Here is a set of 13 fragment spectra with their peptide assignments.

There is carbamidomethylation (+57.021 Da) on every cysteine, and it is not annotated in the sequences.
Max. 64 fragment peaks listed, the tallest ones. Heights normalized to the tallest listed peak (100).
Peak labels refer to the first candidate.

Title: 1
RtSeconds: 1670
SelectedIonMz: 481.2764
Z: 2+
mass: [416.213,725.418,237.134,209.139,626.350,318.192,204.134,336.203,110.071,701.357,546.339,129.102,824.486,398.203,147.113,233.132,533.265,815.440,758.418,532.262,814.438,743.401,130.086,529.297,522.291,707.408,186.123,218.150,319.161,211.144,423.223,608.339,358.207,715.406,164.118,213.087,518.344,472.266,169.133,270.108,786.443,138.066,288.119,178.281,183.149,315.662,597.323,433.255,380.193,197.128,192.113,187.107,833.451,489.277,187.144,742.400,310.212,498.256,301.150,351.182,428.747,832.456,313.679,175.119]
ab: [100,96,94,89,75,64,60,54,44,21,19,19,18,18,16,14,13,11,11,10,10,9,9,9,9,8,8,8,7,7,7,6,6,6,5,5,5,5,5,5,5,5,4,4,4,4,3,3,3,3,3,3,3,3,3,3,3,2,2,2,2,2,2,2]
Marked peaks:
y(1)	147.113
y(2)	204.134
y(3)	319.161
y(4)	416.213
y(5)	529.297
y(6)	626.350
y(6)^2	313.679
y(7)	725.418
y(8)	824.486
b(2)	237.134
b(3)	336.203
b(4)	433.255
b(5)	546.339
b(7)	758.418
b(8)	815.440
y(1)-18	129.102
y(1)-17	130.086
y(2)-18	186.123
y(2)-17	187.107
y(3)-18	301.150
y(4)-18	398.203
y(6)-18	608.339
y(7)-18	707.408
b(3)-18	318.192
a(2)	209.139
a(5)	518.344
prec-18^2	472.266
internal VP-28	169.133
internal PL-28	183.149
internal VP	197.128
internal PL	211.144
internal PD	213.087
internal PDG	270.108
internal VPL	310.212
internal PLPD	423.223
immonium H	110.071
Putative peptide: HVVPLPDGK, very strong

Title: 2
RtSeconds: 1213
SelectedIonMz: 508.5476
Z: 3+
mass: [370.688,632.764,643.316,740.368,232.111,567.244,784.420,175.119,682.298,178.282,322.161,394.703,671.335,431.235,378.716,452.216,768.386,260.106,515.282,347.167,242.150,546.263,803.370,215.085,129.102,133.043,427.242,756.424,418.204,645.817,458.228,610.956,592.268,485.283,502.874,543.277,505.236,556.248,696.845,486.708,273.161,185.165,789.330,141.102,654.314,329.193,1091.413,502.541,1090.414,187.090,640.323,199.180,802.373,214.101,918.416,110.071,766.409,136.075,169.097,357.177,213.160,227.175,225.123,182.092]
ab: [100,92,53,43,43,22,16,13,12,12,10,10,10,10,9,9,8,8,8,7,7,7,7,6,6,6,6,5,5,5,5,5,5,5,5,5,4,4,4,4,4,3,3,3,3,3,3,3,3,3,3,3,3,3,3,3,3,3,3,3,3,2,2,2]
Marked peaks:
y(1)	175.119
y(4)^2	273.161
y(6)^2	394.703
y(7)^2	452.216
y(9)^2	567.244
y(10)^2	632.764
y(11)^2	682.298
b(2)	260.106
a(1)	133.043
a(2)	232.111
prec-18^3	502.541
prec-17^3	502.874
Putative peptide: CVMDDDNEVRDR, very strong

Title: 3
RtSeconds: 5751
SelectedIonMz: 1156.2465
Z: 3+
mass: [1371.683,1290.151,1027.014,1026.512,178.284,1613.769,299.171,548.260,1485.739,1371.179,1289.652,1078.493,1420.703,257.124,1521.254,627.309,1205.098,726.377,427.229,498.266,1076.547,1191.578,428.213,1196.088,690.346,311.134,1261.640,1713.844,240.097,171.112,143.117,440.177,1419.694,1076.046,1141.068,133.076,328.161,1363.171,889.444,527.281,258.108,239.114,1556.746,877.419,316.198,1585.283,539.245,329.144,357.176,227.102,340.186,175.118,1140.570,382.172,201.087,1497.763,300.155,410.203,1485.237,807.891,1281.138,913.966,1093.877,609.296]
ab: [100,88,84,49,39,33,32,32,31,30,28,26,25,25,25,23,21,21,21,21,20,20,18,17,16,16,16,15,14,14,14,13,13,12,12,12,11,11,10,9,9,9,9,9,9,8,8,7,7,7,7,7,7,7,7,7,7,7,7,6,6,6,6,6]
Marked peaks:
y(1)	175.118
y(5)	548.260
y(8)	877.419
y(10)	1078.493
y(11)	1191.578
y(13)	1419.694
y(14)	1556.746
y(15)	1613.769
y(19)^2	1026.512
y(20)^2	1076.046
y(21)^2	1140.570
y(24)^2	1289.652
y(25)^2	1371.179
y(26)^2	1420.703
y(27)^2	1485.237
b(2)	171.112
b(3)	299.171
b(4)	427.229
b(5)	498.266
b(6)	627.309
b(7)	726.377
b(8)	889.444
y(22)-17^2	1196.088
y(24)-17^2	1281.138
b(4)-17	410.203
b(6)-18	609.296
a(2)	143.117
internal AE	201.087
internal PE	227.102
internal QE-18	240.097
internal QQ	257.124
internal QE	258.108
internal AEV	300.155
internal QAE-18	311.134
internal QQA	328.161
internal QAE	329.144
internal PEL	340.186
internal QEV	357.176
internal QAEV	428.213
y(19)^2 isotope	1027.014
y(20)^2 isotope	1076.547
y(21)^2 isotope	1141.068
Putative peptide: AVQQAEVYGIQEVPELVGHEVLSNITDNGAMR, very strong

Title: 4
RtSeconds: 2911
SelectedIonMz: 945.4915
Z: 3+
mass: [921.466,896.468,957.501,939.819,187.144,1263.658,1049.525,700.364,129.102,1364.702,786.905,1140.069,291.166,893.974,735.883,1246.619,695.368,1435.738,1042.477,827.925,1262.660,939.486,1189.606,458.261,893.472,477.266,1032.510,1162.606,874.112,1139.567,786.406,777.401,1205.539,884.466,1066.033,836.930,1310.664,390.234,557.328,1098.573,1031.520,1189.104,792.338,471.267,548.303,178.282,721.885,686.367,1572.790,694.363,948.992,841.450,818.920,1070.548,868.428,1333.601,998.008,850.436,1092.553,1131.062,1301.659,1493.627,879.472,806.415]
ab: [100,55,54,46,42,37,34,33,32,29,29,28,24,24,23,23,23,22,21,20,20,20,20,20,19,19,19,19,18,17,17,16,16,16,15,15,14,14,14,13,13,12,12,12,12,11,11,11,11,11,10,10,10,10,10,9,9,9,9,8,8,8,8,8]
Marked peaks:
y(3)	291.166
y(4)	390.234
y(5)	477.266
y(6)	548.303
y(7)	695.368
y(9)	921.466
y(10)	1049.525
y(11)	1162.606
y(12)	1263.658
y(13)	1364.702
y(14)	1435.738
y(15)	1572.790
y(15)^2	786.905
y(20)^2	1066.033
y(21)^2	1139.567
y(22)^2	1189.104
y(23)^2	1246.619
y(24)^2	1310.664
y(24)^3	874.112
b(4)	458.261
b(5)	557.328
b(7)	841.450
b(9)	1092.553
b(11)	1262.660
b(12)^2	700.364
b(13)^2	735.883
b(14)^2	786.406
b(15)^2	836.930
b(16)^2	893.472
b(17)^2	957.501
b(19)^2	1070.548
y(1)-18	129.102
y(10)-18	1031.520
y(21)-17^2	1131.062
y(24)-18^2	1301.659
b(14)-18^2	777.401
b(15)-18^2	827.925
b(16)-18^2	884.466
b(17)-17^2	948.992
a(2)	187.144
prec-18^3	939.486
prec-17^3	939.819
b(16)^2 isotope	893.974
y(21)^2 isotope	1140.069
y(22)^2 isotope	1189.606
Putative peptide: TIKDVFHNHGIHATTIQPEFASVGSK, very strong

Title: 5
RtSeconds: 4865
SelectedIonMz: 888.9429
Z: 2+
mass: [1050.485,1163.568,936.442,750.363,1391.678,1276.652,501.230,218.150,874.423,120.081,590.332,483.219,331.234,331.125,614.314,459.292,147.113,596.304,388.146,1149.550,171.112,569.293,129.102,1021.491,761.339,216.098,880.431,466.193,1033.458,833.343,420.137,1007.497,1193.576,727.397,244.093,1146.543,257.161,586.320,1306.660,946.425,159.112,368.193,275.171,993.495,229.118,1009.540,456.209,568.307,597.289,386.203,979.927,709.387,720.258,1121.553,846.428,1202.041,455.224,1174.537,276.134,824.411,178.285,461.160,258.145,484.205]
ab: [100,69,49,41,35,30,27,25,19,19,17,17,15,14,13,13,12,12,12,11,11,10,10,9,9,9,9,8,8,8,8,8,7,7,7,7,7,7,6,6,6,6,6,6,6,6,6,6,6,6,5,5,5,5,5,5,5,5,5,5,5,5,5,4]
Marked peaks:
y(1)	147.113
y(2)	218.150
y(3)	331.234
y(4)	459.292
y(5)	590.332
y(6)	750.363
y(7)	936.442
y(8)	1050.485
y(9)	1163.568
y(10)	1276.652
y(11)	1391.678
b(2)	171.112
b(3)	258.145
b(4)	386.203
b(5)	501.230
b(6)	614.314
b(7)	727.397
y(1)-18	129.102
y(8)-17	1033.458
y(9)-17	1146.543
b(4)-18	368.193
b(5)-18	483.219
b(5)-17	484.205
b(6)-18	596.304
b(6)-17	597.289
b(7)-18	709.387
b(8)-17	824.411
a(6)	586.320
prec-17^2	880.431
internal SQ	216.098
internal DL	229.118
internal QD	244.093
internal SQD	331.125
internal GSQD	388.146
internal CMQ	420.137
internal NWC	461.160
Putative peptide: LGSQDLLNWCMQIAK, very strong

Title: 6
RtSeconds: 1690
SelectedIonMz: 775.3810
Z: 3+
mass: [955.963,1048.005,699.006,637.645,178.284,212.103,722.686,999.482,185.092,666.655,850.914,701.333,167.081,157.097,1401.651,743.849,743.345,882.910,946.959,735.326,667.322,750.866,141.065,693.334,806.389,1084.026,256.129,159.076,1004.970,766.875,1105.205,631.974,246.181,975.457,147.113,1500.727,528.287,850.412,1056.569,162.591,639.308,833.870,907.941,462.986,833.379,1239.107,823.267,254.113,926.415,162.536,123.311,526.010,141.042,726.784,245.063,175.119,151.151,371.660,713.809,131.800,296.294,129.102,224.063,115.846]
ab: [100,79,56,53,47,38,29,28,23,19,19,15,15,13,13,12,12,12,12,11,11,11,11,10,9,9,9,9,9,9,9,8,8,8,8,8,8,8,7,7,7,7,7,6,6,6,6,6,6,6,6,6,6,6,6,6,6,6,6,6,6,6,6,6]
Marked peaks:
y(1)	147.113
y(2)	246.181
y(9)^2	528.287
y(12)	1401.651
y(12)^2	701.333
y(13)	1500.727
y(13)^2	750.866
y(15)^2	850.412
y(17)^2	955.963
y(18)^2	999.482
y(19)^2	1048.005
y(19)^3	699.006
y(20)^3	722.686
b(2)	159.076
y(1)-18	129.102
y(17)-18^2	946.959
b(2)-18	141.065
b(3)-18	212.103
internal SAP	256.129
Putative peptide: ASAPSPNAQVACDHCLKEAAVK, strong

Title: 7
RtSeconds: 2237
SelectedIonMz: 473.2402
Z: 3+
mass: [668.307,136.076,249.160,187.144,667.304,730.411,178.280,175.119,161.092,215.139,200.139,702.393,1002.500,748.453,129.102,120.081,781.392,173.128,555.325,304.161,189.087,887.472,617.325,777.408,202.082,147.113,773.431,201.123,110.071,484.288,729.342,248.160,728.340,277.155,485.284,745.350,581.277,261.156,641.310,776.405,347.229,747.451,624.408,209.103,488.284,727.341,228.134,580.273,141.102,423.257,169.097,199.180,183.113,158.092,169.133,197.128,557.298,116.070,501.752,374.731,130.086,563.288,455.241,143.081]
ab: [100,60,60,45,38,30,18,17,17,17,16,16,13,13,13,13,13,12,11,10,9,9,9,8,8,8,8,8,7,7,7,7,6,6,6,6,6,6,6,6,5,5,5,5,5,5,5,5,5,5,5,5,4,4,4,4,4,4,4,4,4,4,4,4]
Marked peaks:
y(1)	147.113
y(2)	248.160
y(3)	347.229
y(4)	484.288
y(5)	555.325
y(6)	702.393
y(7)	773.431
y(8)	887.472
y(9)	1002.500
y(9)^2	501.752
b(2)	189.087
y(1)-18	129.102
y(1)-17	130.086
y(2)-17^2	116.070
a(2)	161.092
immonium H	110.071
immonium F	120.081
Putative peptide: TSNLDNAFAHVTK, very strong

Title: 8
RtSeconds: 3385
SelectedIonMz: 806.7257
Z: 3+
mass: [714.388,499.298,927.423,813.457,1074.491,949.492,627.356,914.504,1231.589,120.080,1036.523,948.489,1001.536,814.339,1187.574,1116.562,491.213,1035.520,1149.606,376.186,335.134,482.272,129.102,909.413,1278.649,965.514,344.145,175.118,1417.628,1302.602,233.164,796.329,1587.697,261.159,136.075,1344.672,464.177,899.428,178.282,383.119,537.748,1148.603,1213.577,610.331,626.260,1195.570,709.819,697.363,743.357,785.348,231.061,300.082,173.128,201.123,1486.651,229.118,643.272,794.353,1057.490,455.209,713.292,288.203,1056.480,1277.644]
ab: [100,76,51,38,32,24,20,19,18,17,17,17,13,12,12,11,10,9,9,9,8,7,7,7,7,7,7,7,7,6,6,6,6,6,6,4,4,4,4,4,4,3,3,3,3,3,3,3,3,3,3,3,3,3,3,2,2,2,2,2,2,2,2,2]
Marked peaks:
y(1)	175.118
y(2)	288.203
y(4)	499.298
y(5)	627.356
y(6)	714.388
y(7)	813.457
y(8)	914.504
y(9)	1001.536
y(10)	1116.562
y(11)	1231.589
y(12)	1344.672
b(5)	626.260
b(6)	713.292
b(7)	814.339
b(8)	927.423
b(9)	1074.491
b(9)^2	537.748
b(10)	1187.574
b(11)	1302.602
b(12)	1417.628
y(4)-17	482.272
y(5)-17	610.331
y(6)-17	697.363
y(11)-18	1213.577
b(7)-18	796.329
b(8)-18	909.413
b(8)-18^2	455.209
b(9)-18	1056.480
b(13)-18	1486.651
b(14)-18	1587.697
b(14)-18^2	794.353
a(8)	899.428
internal TV-28	173.128
internal TV	201.123
internal LD	229.118
internal DD	231.061
internal IF-28	233.164
internal IF	261.159
internal LDD	344.145
internal FLD	376.186
internal FLDD	491.213
immonium F	120.080
immonium Y	136.075
b(9)-18 isotope	1057.490
Putative peptide: KYSSCSTIFLDDSTVSQPNLR, very strong

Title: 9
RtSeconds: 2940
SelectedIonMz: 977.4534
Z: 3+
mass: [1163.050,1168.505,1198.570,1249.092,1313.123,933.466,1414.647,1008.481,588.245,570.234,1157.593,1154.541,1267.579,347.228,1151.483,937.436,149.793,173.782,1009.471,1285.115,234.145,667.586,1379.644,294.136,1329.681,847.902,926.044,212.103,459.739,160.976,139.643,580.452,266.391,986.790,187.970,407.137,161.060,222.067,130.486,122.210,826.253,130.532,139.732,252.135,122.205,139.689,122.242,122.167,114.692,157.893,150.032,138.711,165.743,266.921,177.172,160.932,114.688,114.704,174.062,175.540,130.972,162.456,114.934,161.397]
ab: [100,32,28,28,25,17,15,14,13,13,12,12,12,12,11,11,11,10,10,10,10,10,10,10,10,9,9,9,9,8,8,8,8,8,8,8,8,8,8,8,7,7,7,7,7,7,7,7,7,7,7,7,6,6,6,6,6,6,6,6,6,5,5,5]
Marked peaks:
y(2)	234.145
y(3)	347.228
y(8)	937.436
y(9)	1008.481
y(10)	1168.505
y(11)	1267.579
y(12)	1414.647
y(20)^2	1163.050
y(21)^2	1198.570
y(22)^2	1249.092
y(24)^2	1313.123
y(10)-17	1151.483
y(20)-17^2	1154.541
b(7)-18	588.245
Putative peptide: SSMGATAPEAQRETVFVCASCNQTLSK, strong

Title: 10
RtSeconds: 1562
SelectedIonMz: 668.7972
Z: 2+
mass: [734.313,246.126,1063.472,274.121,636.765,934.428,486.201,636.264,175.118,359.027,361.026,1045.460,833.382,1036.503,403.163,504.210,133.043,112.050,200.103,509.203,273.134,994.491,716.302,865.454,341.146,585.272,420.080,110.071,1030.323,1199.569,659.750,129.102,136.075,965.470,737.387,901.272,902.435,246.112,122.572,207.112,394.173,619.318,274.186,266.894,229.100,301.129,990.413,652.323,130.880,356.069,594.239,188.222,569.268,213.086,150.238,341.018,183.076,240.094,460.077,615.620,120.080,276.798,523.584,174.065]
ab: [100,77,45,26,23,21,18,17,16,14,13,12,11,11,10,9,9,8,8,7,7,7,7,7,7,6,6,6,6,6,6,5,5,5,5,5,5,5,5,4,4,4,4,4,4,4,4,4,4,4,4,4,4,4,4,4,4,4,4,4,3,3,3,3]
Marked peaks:
y(3)	394.173
y(4)	509.203
y(6)	734.313
y(7)	833.382
y(8)	934.428
y(9)	1063.472
b(2)	274.121
b(3)	403.163
b(4)	504.210
y(1)-18	129.102
y(6)-18	716.302
y(9)-18	1045.460
b(4)-18	486.201
b(5)-18	585.272
a(1)	133.043
a(2)	246.126
internal PQD	341.146
Putative peptide: CIETVPQDSCK, very strong

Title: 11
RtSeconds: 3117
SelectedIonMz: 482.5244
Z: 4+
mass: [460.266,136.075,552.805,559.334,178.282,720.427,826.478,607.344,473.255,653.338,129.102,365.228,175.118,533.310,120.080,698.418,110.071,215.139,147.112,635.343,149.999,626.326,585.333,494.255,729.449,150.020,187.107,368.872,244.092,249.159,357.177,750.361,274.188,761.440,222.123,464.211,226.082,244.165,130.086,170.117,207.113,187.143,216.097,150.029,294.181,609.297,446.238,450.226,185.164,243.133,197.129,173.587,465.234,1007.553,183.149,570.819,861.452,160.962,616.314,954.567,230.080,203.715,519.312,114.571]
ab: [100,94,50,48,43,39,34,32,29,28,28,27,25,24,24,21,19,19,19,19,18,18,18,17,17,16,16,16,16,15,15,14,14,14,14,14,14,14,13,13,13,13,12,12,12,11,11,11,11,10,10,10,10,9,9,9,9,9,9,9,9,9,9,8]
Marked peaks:
y(1)	175.118
y(2)	274.188
y(3)	460.266
y(4)	559.334
b(5)	585.333
b(6)	698.418
b(7)	826.478
b(8)	954.567
b(10)^2	570.819
b(11)^2	635.343
y(3)-17^2	222.123
b(2)-17^2	120.080
Putative peptide: VRDLTIQKADEVVWVR, very strong

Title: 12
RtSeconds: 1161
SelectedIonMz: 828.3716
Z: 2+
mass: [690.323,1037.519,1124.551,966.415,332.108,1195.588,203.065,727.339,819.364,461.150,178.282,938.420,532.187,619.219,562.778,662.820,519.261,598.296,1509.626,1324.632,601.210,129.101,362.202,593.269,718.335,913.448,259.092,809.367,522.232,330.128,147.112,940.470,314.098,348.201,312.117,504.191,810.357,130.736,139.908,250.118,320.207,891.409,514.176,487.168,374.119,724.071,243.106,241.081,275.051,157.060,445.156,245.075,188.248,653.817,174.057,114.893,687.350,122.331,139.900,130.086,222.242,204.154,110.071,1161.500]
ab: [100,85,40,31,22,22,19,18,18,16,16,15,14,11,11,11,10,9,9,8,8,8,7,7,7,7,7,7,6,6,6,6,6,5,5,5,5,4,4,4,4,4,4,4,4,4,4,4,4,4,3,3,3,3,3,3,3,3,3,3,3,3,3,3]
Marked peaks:
y(1)	147.112
y(3)	362.202
y(4)	522.232
y(5)	593.269
y(6)	690.323
y(8)	940.470
y(9)	1037.519
y(9)^2	519.261
y(10)	1124.551
y(10)^2	562.778
y(11)	1195.588
y(11)^2	598.296
y(12)	1324.632
y(12)^2	662.820
y(13)^2	727.339
b(2)	203.065
b(3)	332.108
b(4)	461.150
b(5)	532.187
b(6)	619.219
b(9)	966.415
b(14)	1509.626
y(1)-18	129.101
y(1)-17	130.086
y(7)-18	809.367
y(7)-17	810.357
y(12)-18^2	653.817
y(13)-18^2	718.335
b(3)-18	314.098
b(5)-18	514.176
b(6)-18	601.210
a(5)	504.191
a(9)	938.420
prec-18^2	819.364
internal EE-18	241.081
internal DE	245.075
internal EE	259.092
internal EEA-18	312.117
internal EEA	330.128
internal PLH	348.201
internal DEE	374.119
internal DEEA	445.156
immonium H	110.071
Putative peptide: SDEEASPLHPACSQK, very strong

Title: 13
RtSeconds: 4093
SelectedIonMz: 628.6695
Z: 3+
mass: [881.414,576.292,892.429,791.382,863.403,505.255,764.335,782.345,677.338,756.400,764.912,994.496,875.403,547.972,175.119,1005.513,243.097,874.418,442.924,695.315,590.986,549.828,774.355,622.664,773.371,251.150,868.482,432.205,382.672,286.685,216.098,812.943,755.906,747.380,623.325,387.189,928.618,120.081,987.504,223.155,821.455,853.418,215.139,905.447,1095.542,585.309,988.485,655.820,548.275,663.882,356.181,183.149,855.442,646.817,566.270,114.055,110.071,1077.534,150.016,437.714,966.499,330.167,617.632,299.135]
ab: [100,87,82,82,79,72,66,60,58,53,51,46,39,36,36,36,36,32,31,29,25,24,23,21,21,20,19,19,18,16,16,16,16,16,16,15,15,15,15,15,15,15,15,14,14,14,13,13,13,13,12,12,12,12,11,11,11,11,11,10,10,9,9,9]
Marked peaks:
y(1)	175.119
y(4)^2	286.685
y(8)^2	549.828
y(10)^2	663.882
y(12)^2	764.912
y(13)^2	821.455
y(13)^3	547.972
y(14)^3	590.986
b(1)	114.055
b(2)	243.097
b(3)	356.181
b(14)^2	855.442
y(12)-18^2	755.906
y(12)-17^2	756.400
y(13)-17^2	812.943
prec-18^3	622.664
Putative peptide: [Acetyl]-AEISDLDRQIEQLRR, very strong

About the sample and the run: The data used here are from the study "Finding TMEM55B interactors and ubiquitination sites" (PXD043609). The sample was taken from Homo sapiens. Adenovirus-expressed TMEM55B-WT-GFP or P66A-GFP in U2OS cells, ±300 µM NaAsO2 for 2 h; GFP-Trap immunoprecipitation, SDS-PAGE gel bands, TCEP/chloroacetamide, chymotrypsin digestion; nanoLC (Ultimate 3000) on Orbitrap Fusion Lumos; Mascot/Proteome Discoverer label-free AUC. Sample conditions: strain: U2OS; material: cells; genotype: overexpression of TMEM55B-GFP; extract: GFP immunoprecipitation, gel bands. Data were collected with HCD fragmentation on Orbitrap Fusion Lumos.